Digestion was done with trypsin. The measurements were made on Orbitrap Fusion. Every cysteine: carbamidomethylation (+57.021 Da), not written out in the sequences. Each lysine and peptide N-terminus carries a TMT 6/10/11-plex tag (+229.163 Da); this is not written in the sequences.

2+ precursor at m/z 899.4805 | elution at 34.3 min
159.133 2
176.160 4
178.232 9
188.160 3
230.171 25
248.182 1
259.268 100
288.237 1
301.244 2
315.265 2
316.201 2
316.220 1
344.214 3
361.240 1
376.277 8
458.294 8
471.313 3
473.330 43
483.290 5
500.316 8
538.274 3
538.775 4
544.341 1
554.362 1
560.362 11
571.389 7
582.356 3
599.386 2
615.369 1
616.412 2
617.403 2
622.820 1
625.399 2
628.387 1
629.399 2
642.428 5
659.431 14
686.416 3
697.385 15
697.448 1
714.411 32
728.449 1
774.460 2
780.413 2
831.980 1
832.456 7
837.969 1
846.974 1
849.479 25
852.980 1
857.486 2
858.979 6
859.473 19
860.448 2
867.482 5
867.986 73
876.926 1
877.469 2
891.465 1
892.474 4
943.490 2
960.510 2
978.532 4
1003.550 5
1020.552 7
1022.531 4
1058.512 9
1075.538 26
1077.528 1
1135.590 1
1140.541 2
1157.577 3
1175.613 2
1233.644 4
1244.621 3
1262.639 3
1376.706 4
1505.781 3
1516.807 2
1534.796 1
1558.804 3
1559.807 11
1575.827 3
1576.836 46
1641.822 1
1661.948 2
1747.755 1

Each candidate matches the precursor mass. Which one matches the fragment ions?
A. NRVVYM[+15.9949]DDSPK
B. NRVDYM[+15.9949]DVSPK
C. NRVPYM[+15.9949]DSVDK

(B)
Ion matches (b and y): 6 for A, 10 for B and 4 for C.

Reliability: almost certain
Explained peaks:
| m/z | ion |
|---|---|
| 376.28 | y1 |
| 473.33 | y2 |
| 560.36 | y3 |
| 659.43 | y4 |
| 774.46 | y5 |
| 344.21 | b1 |
| 500.32 | b2 |
| 599.39 | b3 |
| 714.41 | b4 |
| 877.47 | b5 |
| 1135.59 | y8-64 |
| 483.29 | b2-17 |
| 582.36 | b3-17 |
| 697.39 | b4-17 |
| 859.47 | b5-18 |
| 860.45 | b5-17 |
| 960.51 | b6-64 |
| 1075.54 | b7-64 |
| 316.22 | a1 |
| 571.39 | a3 |
| 686.42 | a4 |
| 849.48 | a5 |
| 867.48 | parent-64^2+ |
| 230.17 | cleaved tag |